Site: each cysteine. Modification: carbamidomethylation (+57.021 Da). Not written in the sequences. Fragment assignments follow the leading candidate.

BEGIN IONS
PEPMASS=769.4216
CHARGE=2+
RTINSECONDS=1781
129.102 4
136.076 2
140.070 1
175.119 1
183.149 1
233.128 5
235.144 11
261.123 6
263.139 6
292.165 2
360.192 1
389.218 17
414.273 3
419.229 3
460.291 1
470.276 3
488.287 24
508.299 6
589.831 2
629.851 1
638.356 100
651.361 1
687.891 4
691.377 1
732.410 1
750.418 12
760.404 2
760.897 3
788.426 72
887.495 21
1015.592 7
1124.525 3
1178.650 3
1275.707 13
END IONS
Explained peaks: 175.12 [y1], 691.38 [y7], 788.43 [y8], 887.50 [y9], 1015.59 [y10], 508.30 [y10++], 1178.65 [y11], 589.83 [y11++], 1275.71 [y12], 638.36 [y12++], 687.89 [y13++], 263.14 [b2], 360.19 [b3], 750.42 [b6], 732.41 [b6-H2O], 235.14 [a2], 233.13 [int PY-CO], 261.12 [int PY], 292.17 [int YK], 389.22 [int PYK], 488.29 [int VPYK], 136.08 [imm Y]
Rank 1: YVPYKVPSGTSLAR (confident, 99%)
Modifications: none; Formula: C71H112N18O20; Monoisotopic mass: 1536.8300 Da; Matched intensity: 92%; Bonds covered: 8 of 13

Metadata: Experimental condition: run type: standard. Spectra were acquired by HCD fragmentation. These are synthetic peptides, not a digest.